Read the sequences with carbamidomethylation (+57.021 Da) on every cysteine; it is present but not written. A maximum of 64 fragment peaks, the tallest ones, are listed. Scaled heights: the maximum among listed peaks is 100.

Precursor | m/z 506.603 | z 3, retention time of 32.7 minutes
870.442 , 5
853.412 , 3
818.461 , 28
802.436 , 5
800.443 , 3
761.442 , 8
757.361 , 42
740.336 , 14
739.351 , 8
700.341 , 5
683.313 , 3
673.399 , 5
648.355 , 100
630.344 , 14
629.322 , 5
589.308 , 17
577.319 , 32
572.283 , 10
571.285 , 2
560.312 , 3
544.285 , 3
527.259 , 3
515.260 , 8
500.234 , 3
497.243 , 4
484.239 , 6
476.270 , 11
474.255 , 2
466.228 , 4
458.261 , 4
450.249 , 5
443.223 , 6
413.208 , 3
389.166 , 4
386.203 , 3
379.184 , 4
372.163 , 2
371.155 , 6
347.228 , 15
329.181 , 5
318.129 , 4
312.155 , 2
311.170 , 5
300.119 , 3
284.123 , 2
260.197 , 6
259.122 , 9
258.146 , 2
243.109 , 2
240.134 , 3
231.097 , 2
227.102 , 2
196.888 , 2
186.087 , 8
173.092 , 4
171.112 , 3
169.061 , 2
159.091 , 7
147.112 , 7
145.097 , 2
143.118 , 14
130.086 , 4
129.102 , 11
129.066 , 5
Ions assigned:
648.36 → y6
757.36 → b7
577.32 → y5
818.46 → y8
347.23 → y3
630.34 → y6-H2O
740.34 → b7-NH3
143.12 → internal GI-CO
476.27 → y4
129.10 → y1-H2O
572.28 → b5
515.26 → b4
186.09 → internal GQ
761.44 → y7
739.35 → b7-H2O
147.11 → y1
159.09 → imm(W)
260.20 → y2
329.18 → b3
700.34 → b6
870.44 → b8
311.17 → b3-H2O
173.09 → internal AT
458.26 → y4-H2O
389.17 → internal ATES
318.13 → internal TES
379.18 → b7²⁺
130.09 → y1-NH3
240.13 → b2-H2O
853.41 → b8-NH3
683.31 → b6-NH3
800.44 → y8-H2O
300.12 → internal TES-H2O
171.11 → internal GI
544.29 → a5
145.10 → internal AT-CO
243.11 → internal GQG
231.10 → internal TE
372.16 → internal WGQ
258.15 → b2
312.16 → b3-NH3
Proposed sequence: KEAWGQGIATESLK
Estimated confidence: firm, 99%
Runners-up: n/a
Mods: none
Formula: C67H108N18O22
Share of listed intensity explained: 80%
Cleavages seen: 12 of 13
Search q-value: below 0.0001
Taxon: Sordaria macrospora
Stretches of unproven order: K1-E2

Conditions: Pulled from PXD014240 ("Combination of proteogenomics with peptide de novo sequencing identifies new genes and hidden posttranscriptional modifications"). Sample organism: Sordaria macrospora. Sample conditions: strain: R19027 (wild type); genotype: wild type; genome: PRJNA391581; material: mycelium; time: 7 days; medium: BMM liquid medium; method: trypsin digestion, pH 8. Digestion: trypsin.